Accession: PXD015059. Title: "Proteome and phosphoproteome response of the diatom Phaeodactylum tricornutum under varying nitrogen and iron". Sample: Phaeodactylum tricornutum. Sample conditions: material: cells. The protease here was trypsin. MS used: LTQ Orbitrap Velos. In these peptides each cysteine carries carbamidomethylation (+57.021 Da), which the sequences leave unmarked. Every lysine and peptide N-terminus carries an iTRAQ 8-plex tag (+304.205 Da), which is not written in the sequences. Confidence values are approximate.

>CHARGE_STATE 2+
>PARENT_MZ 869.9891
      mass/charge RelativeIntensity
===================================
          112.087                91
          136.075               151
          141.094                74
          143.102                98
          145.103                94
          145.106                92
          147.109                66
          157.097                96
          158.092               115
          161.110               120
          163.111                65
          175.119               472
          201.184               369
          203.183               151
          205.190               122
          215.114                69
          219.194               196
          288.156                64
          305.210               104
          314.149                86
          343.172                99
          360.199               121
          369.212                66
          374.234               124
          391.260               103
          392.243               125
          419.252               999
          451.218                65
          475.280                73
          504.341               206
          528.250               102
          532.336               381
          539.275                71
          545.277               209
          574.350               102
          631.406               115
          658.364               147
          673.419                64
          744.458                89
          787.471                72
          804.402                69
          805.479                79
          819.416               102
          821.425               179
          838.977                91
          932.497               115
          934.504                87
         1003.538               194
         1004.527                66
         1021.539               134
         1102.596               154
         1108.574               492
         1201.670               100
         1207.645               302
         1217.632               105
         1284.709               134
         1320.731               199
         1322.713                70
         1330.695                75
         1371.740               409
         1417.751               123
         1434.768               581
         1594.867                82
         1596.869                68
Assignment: NLVSSIYIGQGAGR - 0.99
Modified residues: only the fixed ones | Theoretical neutral mass: 1737.9680 Da | Bonds covered: 10 of 13 | Protein: Homoserine dehydrogenase (PTTT1_LOCUS54765, A0A8J9TFZ9) | Taxon: Phaeodactylum tricornutum | Neutral mass: 1737.964 Da
Ion assignments: 419.25 is b1, 1108.57 is y11, 175.12 is y1, 532.34 is b2, 1207.65 is y12, 545.28 is y6, 504.34 is a2, 1320.73 is y13, 1003.54 is y10-H2O, 821.43 is y8, 136.08 is Y immonium, 658.36 is y7, 1021.54 is y10, 360.20 is y4, 631.41 is b3, 158.09 is y1-NH3, 305.21 is intact tag, 391.26 is a1, 528.25 is y6-NH3, 343.17 is y4-NH3, 112.09 is R-NH3 immonium, 934.50 is y9, 805.48 is b5, 787.47 is b5-H2O, 215.11 is y2-NH3, 804.40 is y8-NH3, 1004.53 is y10-NH3, 451.22 is int. SSIY, 288.16 is int. SSI